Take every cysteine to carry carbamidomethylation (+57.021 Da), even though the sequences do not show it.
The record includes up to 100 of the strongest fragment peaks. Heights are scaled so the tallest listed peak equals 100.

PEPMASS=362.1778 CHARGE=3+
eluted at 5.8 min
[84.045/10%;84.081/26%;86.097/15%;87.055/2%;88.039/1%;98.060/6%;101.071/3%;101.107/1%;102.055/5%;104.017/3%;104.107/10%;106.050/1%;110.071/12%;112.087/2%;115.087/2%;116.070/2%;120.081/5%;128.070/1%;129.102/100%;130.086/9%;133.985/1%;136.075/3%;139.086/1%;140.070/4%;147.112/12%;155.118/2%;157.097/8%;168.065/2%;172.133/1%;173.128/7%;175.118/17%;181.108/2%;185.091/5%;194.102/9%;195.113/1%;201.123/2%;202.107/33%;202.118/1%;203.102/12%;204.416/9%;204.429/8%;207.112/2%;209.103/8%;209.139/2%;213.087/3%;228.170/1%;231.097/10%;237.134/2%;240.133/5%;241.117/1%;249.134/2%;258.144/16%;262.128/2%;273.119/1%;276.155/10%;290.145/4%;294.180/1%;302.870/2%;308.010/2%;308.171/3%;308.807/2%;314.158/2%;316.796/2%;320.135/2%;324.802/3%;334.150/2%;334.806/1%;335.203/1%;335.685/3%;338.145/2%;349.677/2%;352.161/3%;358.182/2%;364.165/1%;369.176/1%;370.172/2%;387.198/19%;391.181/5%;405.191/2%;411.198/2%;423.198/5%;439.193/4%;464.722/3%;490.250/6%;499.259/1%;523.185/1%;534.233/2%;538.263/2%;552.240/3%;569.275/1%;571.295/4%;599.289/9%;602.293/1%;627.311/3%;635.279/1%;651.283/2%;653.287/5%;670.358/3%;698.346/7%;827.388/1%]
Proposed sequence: GVTEAHVDQ(deam)K (probable)
PTMs: deamidation on Q9; Formula: C45H73N13O18; Calculated mass: 1083.5197 Da; Precursor error: -7.4 ppm; Cleavages seen: 8 of 9; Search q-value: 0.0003; Source protein: Glutamine amidotransferase-like class 1 domain-containing protein 3, mitochondrial (Gatd3, Q9D172); Protein positions: 222-231; Species: Mus musculus; Measured neutral mass: 1083.512 Da; Residues whose order the peaks leave open: G1-V2
Fragment matches: 129.102 -> a2 | 84.081 -> immonium K-NH3 | 258.144 -> b3 | 110.071 -> immonium H | 147.112 -> y1 | 84.045 -> immonium E-H2O | 276.155 -> y2 | 130.086 -> y1-NH3 | 157.097 -> b2 | 698.346 -> y6 | 490.250 -> y4 | 240.133 -> b3-H2O | 102.055 -> immonium E | 423.198 -> int(AHVD) | 391.181 -> y3 | 439.193 -> int(TEAH) | 352.161 -> int(HVD) | 308.171 -> int(AHV) | 627.311 -> y5 | 464.722 -> y8++ | 314.158 -> y5++ | 349.677 -> y6++ | 338.145 -> int(EAH) | 405.191 -> b8++ | 320.135 -> int(EAH-H2O) | 369.176 -> b4-H2O | 139.086 -> b2-H2O | 827.388 -> y7 | 88.039 -> immonium D | 101.107 -> immonium K

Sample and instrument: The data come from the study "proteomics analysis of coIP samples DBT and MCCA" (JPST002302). Sample from Mus musculus. For digestion, trypsin was used. Instrument: Q Exactive, HCD.